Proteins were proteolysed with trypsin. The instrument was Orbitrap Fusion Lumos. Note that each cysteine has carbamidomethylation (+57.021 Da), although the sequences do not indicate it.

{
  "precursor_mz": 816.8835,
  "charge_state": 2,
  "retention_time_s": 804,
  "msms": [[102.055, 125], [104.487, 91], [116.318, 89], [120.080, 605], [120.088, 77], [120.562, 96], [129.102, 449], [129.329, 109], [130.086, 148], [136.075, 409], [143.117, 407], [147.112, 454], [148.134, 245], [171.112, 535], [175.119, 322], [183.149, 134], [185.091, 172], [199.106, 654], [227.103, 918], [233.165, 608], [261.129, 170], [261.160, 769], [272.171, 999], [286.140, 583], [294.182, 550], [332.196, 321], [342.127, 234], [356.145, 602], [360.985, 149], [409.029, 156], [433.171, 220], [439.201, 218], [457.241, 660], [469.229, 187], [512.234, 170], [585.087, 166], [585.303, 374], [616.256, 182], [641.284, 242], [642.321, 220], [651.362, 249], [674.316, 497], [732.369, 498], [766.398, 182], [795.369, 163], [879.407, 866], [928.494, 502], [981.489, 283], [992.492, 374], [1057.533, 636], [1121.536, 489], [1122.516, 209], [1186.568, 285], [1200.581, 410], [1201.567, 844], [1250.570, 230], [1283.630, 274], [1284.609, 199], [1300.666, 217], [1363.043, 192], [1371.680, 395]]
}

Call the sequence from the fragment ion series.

The precursor m/z of 816.8835 at charge 2+ translates to a neutral mass of 1631.752 Da.

Reading the y ions from the C-terminus, with water plus a proton (19.018) as the start:
y1 147.112: +128.094 = K
y2 294.182: +147.070 = F
y3 457.241: +163.059 = Y
y4 585.303: +128.062 = Q
y5 732.369: +147.066 = F
y6 879.407: +147.038 = M(+15.99)
y7 992.492: +113.085 = L/I
y8 1121.536: +129.044 = E
y9 1250.570: +129.034 = E
Gap between the last y ion and the whole peptide (MH+): 382.19 = a gap of unknown composition

b ions: N-terminus first, starting mass one proton (1.007):
b2 171.112: +170.105 = a gap that could be A + V, or G + L/I
b3 286.140: +115.028 = D
b5 512.234: +226.094 = a gap that could be E + P
b6 641.284: +129.050 = E

b 286.140 plus y 1250.570 differs from the neutral mass plus two protons by 97.06 = P

Putting the steps together: [170.105 Da]DPEELM(+15.99)FQYFK. This is not a full sequence. Each L may be isoleucine.

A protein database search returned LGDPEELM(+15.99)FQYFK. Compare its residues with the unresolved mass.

LG accounts for the 170.105 gap (calc. 170.106).
Peptide mass: 1631.754 Da (calculated).

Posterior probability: 99%
Peak labels: y6 at 879.407; y3 at 457.241; y8-CH4SO at 1057.533; imm(F) at 120.080; internal PEE at 356.145; b3 at 286.140; y2 at 294.182; b2 at 171.112; y7-CH4SO at 928.494; y5 at 732.369; y10^2+ at 674.316; y8 at 1121.536; y1 at 147.112; y1-H2O at 129.102; imm(Y) at 136.075; a2 at 143.117; y7 at 992.492; y4 at 585.303; y10-CH4SO at 1283.630; b6 at 641.284; internal DPE at 342.127; y9 at 1250.570; y10-CH4SO^2+ at 642.321; internal PEEL at 469.229; b5 at 512.234; y1-NH3 at 130.086; imm(E) at 102.055